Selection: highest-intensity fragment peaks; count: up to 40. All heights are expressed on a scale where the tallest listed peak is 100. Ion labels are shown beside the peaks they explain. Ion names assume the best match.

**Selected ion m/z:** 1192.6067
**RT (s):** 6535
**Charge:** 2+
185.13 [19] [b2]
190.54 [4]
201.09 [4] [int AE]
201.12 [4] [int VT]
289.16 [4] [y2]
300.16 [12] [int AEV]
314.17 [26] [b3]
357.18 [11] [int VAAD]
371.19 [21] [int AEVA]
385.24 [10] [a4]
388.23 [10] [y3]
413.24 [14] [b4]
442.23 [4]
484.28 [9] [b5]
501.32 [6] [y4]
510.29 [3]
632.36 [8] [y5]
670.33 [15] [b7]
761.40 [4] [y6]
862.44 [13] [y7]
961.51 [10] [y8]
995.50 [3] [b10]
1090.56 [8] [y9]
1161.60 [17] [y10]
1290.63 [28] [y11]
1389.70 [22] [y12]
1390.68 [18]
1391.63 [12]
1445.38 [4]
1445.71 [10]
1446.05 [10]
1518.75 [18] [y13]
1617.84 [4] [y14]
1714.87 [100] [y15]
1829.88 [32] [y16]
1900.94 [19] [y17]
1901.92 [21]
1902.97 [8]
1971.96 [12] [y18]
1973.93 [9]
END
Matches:
- IAEVAADPVEVEAEVTEMIVNR (almost certain)
Mods: none
Molecular formula: C102H170N26O37S
Share of listed intensity explained: 82%
Backbone bonds with an ion: 19 of 21
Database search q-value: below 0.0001
From protein: 2-methylcitrate dehydratase (Pden_1348, A1B1Q8)
Position in protein: 25-46
Protein's organism: Paracoccus denitrificans
Neutral mass: 2383.199 Da
Order taken from the database: I1-A2, N21-R22

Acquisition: Derived from Paracoccus denitrificans SD1. Experimental condition: material: cells. Digestion: trypsin. The peptide ions were fragmented by HCD; the mass spectrometer was Orbitrap Exploris 480.